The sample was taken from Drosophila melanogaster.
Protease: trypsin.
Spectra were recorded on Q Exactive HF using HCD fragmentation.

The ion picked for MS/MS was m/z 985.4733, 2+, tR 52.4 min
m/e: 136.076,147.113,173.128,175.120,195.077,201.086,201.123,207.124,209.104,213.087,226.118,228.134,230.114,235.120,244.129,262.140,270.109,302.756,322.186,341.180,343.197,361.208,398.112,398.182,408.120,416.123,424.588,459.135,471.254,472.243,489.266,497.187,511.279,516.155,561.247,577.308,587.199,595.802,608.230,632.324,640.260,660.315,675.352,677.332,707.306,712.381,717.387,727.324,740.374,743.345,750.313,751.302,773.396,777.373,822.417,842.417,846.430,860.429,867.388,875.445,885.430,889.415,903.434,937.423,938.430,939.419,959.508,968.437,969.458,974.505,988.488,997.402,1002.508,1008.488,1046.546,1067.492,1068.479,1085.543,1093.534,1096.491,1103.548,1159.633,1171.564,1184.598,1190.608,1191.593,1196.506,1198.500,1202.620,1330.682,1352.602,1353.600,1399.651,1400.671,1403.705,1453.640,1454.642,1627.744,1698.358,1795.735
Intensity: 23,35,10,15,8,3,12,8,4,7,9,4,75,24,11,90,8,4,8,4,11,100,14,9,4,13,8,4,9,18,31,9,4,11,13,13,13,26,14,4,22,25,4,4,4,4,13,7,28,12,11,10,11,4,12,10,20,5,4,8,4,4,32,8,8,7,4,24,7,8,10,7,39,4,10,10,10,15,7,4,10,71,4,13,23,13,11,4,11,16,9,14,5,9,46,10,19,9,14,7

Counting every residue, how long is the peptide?
Number of residues: 16.

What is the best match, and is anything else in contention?
TQLPHYYVTVQC[Trioxidation]QVDK [90%]

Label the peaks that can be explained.
- 147.113: y1
- 262.140: y2
- 361.208: y3
- 489.266: y4
- 640.260: y5
- 867.388: y7
- 968.437: y8
- 1627.744: y13
- 230.114: b2
- 343.197: b3
- 577.308: b5
- 740.374: b6
- 903.434: b7
- 1002.508: b8
- 1103.548: b9
- 1202.620: b10
- 1330.682: b11
- 244.129: y2-H2O
- 471.254: y4-H2O
- 472.243: y4-NH3
- 750.313: y6-H2O
- 213.087: b2-NH3
- 885.430: b7-H2O
- 1085.543: b9-H2O
- 1184.598: b10-H2O
- 712.381: a6
- 875.445: a7
- 974.505: a8
- 173.128: internal VT-CO
- 201.123: internal VT
- 207.124: internal PH-CO
- 228.134: internal VQ
- 235.120: internal PH
- 398.182: internal PHY
- 408.120: internal QC[Trioxidation]Q
- 561.247: internal PHYY
- 660.315: internal PHYYV
- 136.076: Y immonium

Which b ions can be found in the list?
b2, b3, b5, b6, b7, b8, b9, b10 and b11.